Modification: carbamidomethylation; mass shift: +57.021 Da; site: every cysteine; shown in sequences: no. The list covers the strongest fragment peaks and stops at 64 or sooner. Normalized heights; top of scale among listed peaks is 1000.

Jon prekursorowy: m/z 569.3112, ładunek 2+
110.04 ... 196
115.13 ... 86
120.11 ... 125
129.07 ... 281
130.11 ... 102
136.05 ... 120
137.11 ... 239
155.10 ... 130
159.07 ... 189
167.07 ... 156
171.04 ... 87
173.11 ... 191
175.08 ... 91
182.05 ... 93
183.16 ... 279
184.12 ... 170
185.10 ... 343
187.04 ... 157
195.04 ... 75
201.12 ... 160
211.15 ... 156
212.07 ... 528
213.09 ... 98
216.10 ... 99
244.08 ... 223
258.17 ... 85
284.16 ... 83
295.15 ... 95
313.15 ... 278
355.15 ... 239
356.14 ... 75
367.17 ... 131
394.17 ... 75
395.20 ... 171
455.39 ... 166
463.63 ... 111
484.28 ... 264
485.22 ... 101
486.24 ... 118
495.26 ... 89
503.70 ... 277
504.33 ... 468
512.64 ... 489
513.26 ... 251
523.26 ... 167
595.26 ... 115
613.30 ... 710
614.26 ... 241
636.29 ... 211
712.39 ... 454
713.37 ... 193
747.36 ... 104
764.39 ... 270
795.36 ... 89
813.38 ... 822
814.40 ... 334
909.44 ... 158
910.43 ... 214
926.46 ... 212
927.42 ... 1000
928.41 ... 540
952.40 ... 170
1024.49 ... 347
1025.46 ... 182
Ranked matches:
  IPNTVEEAVR(+10.01): 0.99
Cleavages seen: 9 of 9; Measured neutral mass: 1136.608 Da
Peak identities: 927.42 y8, 813.38 y7, 613.30 y5, 928.41 y8 isotope, 512.64 y9^2, 712.39 y6, 1024.49 y9, 185.10 y1, 814.40 y7 isotope, 183.16 a2, 484.28 y4, 614.26 y5 isotope, 355.15 y3, 910.43 y8-17, 636.29 b6-18, 713.37 y6 isotope, 1025.46 y9 isotope, 909.44 y8-18, 211.15 b2, 167.07 y1-18, 595.26 y5-18, 485.22 y4 isotope, 795.36 y7-18, 284.16 y2, 356.14 y3 isotope

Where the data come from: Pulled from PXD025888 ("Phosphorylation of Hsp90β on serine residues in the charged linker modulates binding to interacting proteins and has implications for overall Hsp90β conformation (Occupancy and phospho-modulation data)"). Species sampled: Homo sapiens. These spectra were measured on Orbitrap Fusion. Fragment m/z values are accurate only to about 0.5.